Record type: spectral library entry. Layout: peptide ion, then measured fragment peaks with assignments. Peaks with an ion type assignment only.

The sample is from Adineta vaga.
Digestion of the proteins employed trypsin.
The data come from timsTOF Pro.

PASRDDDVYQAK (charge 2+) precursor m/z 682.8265
856.379 100 = b8
757.312 96 = b7
1019.443 88 = b9
674.316 62 = parent-17^2
574.255 45 = b10^2
1147.504 38 = b10
608.341 32 = y5
642.286 32 = b6
1218.539 31 = b11
428.698 24 = b8^2
346.210 18 = y3
509.269 17 = y4
609.772 17 = b11^2
510.227 16 = b9^2
329.180 16 = y3-17
1119.505 15 = a10
673.823 14 = parent-18^2
218.149 12 = y2
740.284 12 = b7-17
723.367 12 = y6
363.165 9 = internal YQA
527.263 9 = b5
838.392 8 = y7
292.128 7 = internal YQ
1190.546 7 = a11
1250.561 6 = y11-17
379.162 6 = b7^2
739.302 5 = b7-18
598.784 5 = y10^2
264.136 5 = internal YQ-28
328.200 5 = y3-18
828.383 4 = a8
Estimated confidence: high, 99%

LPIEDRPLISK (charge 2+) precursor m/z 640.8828
584.341 100 = y10^2
1070.607 29 = y9
957.531 23 = y8
631.879 13 = parent-18^2
1047.612 10 = b9
216.132 9 = y2-18
234.147 8 = y2
939.524 8 = y8-18
940.518 8 = y8-17
828.490 8 = y7
934.551 7 = b8
575.332 7 = y10-18^2
821.461 7 = b7
Estimated confidence: high, 99%

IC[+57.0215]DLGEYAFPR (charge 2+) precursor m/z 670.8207
839.405 100 = y7
1067.514 55 = y9
389.149 40 = b3
653.342 38 = y5
952.490 38 = y8
782.384 19 = y6
1227.547 18 = y10
276.066 12 = internal C[+57.0215]D
490.279 9 = y4
274.123 8 = b2
614.279 7 = y10^2
419.241 7 = y3
246.126 6 = a2
361.151 6 = a3
661.818 5 = parent-18^2
446.172 5 = internal C[+57.0215]DLG
474.241 5 = a4
502.237 3 = b4
764.379 3 = y6-18
350.137 3 = internal GEY
Estimated confidence: high, 99%

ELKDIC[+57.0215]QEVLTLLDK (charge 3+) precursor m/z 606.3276
589.354 100 = y5
702.442 85 = y6
801.507 84 = y7
581.330 62 = b5-18
741.361 33 = b6-18
759.370 23 = b6
998.473 22 = b8-18
931.557 19 = y8 isotope
930.551 18 = y8
599.342 17 = b5
499.732 15 = b8-18^2
508.740 14 = b8^2
529.808 13 = y9^2
375.229 13 = y3
1041.583 12 = y9-17
1016.479 12 = b8
887.434 12 = b7
869.427 11 = b7-18
549.263 10 = b9-18^2
488.303 10 = y4
Estimated confidence: high, 99%

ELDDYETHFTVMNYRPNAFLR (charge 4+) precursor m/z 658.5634
814.923 100 = y13^2
741.893 49 = y12^2 isotope
797.040 49 = y19^3
741.390 44 = y12^2
998.498 42 = y16^2
883.954 38 = y14^2 isotope
717.409 31 = y6
883.448 31 = y14^2
933.976 30 = y15^2
622.989 21 = y15^3
589.308 17 = y14^3
690.858 16 = y11^2
856.483 15 = y7-17
641.336 15 = y10^2
340.154 12 = b3-18
720.356 11 = y17^3
1137.542 11 = y18^2
805.916 10 = y13-18^2
Estimated confidence: high, 99%